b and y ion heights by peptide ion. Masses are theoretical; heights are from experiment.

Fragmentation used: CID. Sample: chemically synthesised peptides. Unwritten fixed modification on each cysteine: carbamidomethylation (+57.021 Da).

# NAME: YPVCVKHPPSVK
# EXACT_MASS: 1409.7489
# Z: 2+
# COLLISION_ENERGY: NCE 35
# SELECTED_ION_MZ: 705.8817
246.181=1 [y2] 261.123=6 [b2] 333.213=3 [y3] 360.192=5 [b3]
374.197=1 [b6++] 430.266=13 [y4] 446.274=1 [y8++] 491.252=2 [b8++]
520.222=8 [b4] 526.289=15 [y9++] 527.319=100 [y5] 539.779=1 [b9++]
575.824=20 [y10++] 583.295=3 [b10++] 619.291=18 [b5] 624.350=43 [y11++]
632.829=54 [b11++] 664.378=34 [y6] 747.386=29 [b6] 792.473=18 [y7]
884.445=10 [b7] 891.541=13 [y8] 981.497=3 [b8] 1051.572=27 [y9]
1078.550=1 [b9] 1150.640=13 [y10] 1165.582=1 [b10] 1247.693=1 [y11]
1264.651=4 [b11]
END

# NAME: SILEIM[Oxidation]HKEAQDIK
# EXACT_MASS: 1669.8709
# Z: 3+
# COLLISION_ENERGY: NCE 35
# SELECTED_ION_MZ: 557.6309
188.116=1 [y3++] 201.123=5 [b2] 252.145=1 [y4++] 260.197=15 [y2]
314.207=2 [b3] 352.185=1 [y6++] 375.224=1 [y3] 416.232=2 [y7++]
420.718=1 [b7++] 443.250=2 [b4] 484.762=3 [y8++] 484.765=3 [b8++]
503.282=2 [y4] 549.287=8 [b9++] 558.279=1 [y9++] 574.320=1 [y5]
584.805=1 [b10++] 614.821=9 [y10++] 648.834=1 [b11++] 679.343=20 [y11++]
706.348=92 [b12++] 735.885=100 [y12++] 762.890=2 [b13++] 792.427=1 [y13++]
831.457=1 [y7] 840.428=1 [b7] 968.516=2 [y8] 968.523=2 [b8]
1097.566=1 [b9] 1168.603=1 [b10] 1411.689=1 [b12]
END

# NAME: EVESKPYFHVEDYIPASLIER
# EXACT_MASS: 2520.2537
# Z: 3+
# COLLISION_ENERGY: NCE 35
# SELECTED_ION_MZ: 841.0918
287.148=1 [b5++] 304.162=1 [y2] 309.184=1 [y5++] 335.674=1 [b6++]
358.161=1 [b3] 393.229=4 [y7++] 417.206=1 [b7++] 417.246=1 [y3]
445.193=1 [b4] 449.771=1 [y8++] 490.740=1 [b8++] 530.330=1 [y4]
531.303=1 [y9++] 559.269=6 [b9++] 573.288=1 [b5] 608.803=6 [b10++]
617.362=3 [y5] 653.338=1 [y11++] 670.341=1 [b6] 673.325=7 [b11++]
688.399=3 [y6] 702.872=1 [y12++] 730.838=11 [b12++] 771.402=3 [y13++]
785.452=100 [y7] 812.370=28 [b13++] 833.404=1 [b7] 844.936=1 [y14++]
868.912=38 [b14++] 898.536=10 [y8] 917.438=1 [b15++] 926.467=1 [y15++]
952.957=1 [b16++] 980.472=2 [b8] 996.473=1 [b17++] 1061.599=9 [y9]
1082.557=7 [y18++] 1109.557=1 [b19++] 1117.531=3 [b9] 1147.079=3 [y19++]
1174.078=1 [b20++] 1176.626=7 [y10] 1196.613=1 [y20++] 1216.600=1 [b10]
1305.668=10 [y11] 1345.642=1 [b11] 1404.737=3 [y12] 1460.669=1 [b12]
1541.796=1 [y13] 1623.733=1 [b13] 1688.864=1 [y14] 1736.817=1 [b14]
END

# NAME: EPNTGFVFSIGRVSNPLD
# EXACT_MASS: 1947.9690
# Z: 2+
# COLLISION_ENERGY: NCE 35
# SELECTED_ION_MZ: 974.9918
341.146=1 [b3] 344.182=86 [y3] 442.193=2 [b4] 458.225=20 [y4]
499.215=3 [b5] 529.285=2 [y10++] 545.257=10 [y5] 644.325=23 [y6]
646.283=9 [b6] 652.354=2 [y12++] 653.333=1 [b12++] 745.352=10 [b7]
746.383=6 [b14++] 754.399=9 [y14++] 800.426=17 [y7] 803.405=16 [b15++]
857.448=100 [y8] 861.944=9 [y16++] 892.420=18 [b8] 910.471=11 [y17++]
970.532=3 [y9] 979.452=1 [b9] 1057.564=75 [y10] 1092.536=7 [b10]
1149.557=3 [b11] 1204.632=75 [y11] 1303.700=34 [y12] 1305.659=17 [b12]
1404.727=15 [b13] 1450.769=8 [y13] 1491.759=17 [b14] 1507.790=10 [y14]
1605.802=51 [b15] 1608.838=6 [y15] 1722.881=1 [y16]
END